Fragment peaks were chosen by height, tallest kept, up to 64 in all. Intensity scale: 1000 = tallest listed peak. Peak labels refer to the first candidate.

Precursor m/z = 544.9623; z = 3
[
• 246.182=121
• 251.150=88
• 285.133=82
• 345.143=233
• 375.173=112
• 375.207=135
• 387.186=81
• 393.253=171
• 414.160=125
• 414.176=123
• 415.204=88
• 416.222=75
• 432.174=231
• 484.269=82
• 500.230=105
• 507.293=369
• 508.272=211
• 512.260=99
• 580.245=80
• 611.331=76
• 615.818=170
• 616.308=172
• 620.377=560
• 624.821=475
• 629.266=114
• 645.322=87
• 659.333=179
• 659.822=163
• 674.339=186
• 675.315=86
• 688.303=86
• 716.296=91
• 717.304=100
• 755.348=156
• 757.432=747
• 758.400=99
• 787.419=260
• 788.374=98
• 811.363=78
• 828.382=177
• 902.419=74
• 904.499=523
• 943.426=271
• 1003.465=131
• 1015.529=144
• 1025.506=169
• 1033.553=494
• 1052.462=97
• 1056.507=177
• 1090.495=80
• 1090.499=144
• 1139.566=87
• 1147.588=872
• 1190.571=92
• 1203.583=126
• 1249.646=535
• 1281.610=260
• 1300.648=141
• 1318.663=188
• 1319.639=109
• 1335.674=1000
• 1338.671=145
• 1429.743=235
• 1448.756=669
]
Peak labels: 246.182: y2; 251.150: int. HL; 285.133: int. FH; 345.143: int. TNE; 393.253: y3; 414.176: int. EFH; 432.174: int. STNE; 507.293: y4; 508.272: y8-H2O^2; 512.260: int. FHLN; 615.818: y10-H2O^2; 616.308: y10-NH3^2; 620.377: y5; 624.821: y10^2; 659.333: y11-H2O^2; 659.822: y11-NH3^2; 757.432: y6; 904.499: y7; 1015.529: y8-H2O; 1033.553: y8; 1147.588: y9; 1318.663: y11-NH3; 1335.674: y11; 1448.756: y12
Peptide matches:
* AILSTNEFHLNFVK (99%)
Modifications: none
Molecular formula: C76H117N19O21
Calculated monoisotopic mass: 1631.8671 Da
Precursor mass error: -1.3 ppm
Matched intensity: 60%
Bonds covered: 11 of 13
Protein match: Glycosyltransferase (CCNA_00466, A0A0H3C5G9)
Protein positions: 171-184
Neutral mass: 1631.865 Da
Order not fixed by the main ion series: A1-I2, V13-K14

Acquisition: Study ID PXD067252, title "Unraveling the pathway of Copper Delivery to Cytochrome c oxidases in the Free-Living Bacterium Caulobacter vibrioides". The sample was prepared from Caulobacter vibrioides NA1000. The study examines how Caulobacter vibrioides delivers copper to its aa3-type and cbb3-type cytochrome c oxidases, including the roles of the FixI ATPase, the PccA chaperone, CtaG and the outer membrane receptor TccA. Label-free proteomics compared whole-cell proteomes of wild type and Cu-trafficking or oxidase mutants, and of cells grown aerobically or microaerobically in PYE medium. Recorded for this sample: strain: NA1000; material: whole cells. Peptides were produced with trypsin as the protease. Which instrument? timsTOF Pro.